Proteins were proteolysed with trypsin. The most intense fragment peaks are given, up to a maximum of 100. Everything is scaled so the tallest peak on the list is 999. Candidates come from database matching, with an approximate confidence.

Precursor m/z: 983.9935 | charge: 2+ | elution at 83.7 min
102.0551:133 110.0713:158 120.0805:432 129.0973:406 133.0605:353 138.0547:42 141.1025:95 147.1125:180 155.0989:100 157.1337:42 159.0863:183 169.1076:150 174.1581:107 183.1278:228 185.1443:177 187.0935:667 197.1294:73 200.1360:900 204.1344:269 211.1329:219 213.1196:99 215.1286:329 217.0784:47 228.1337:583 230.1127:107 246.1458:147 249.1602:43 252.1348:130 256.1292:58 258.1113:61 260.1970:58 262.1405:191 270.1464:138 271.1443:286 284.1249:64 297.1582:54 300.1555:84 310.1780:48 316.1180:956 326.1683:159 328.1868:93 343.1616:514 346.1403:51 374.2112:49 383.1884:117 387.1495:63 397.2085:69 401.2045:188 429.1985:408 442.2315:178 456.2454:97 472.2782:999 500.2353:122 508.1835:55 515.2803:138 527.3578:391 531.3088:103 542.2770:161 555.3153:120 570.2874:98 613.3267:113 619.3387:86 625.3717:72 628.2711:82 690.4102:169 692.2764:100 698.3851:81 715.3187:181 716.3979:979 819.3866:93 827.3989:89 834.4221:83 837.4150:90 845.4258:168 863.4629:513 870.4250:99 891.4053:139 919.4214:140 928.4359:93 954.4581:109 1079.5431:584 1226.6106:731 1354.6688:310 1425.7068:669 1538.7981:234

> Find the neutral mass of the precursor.
With 1.00728 as the proton mass, (m/z − 1.00728) × 2 = 1965.972 Da.

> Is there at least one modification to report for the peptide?
No reportable modification.

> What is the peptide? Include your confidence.
1. ADEILAQFSEFPFPLDK, 99%

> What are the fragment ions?
immonium E (102.0551); immonium F (120.0805); y(1) (147.1125); y(2) (262.1405); b(3) (316.1180); a(4) (401.2045); b(4) (429.1985); y(4) (472.2782); b(5) (542.2770); b(6) (613.3267); y(5) (619.3387); y(6)-H2O (698.3851); y(6) (716.3979); y(7) (863.4629); b(8)-H2O (870.4250); y(9) (1079.5431); y(10) (1226.6106); y(11) (1354.6688); y(12) (1425.7068); y(13) (1538.7981)

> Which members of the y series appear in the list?
y1, y2, y4, y5, y6, y7, y9, y10, y11, y12 and y13.

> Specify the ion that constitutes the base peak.
The ion at m/z 472.2782 is y(4), corresponding to the last 4 residues (PLDK), charge 1+.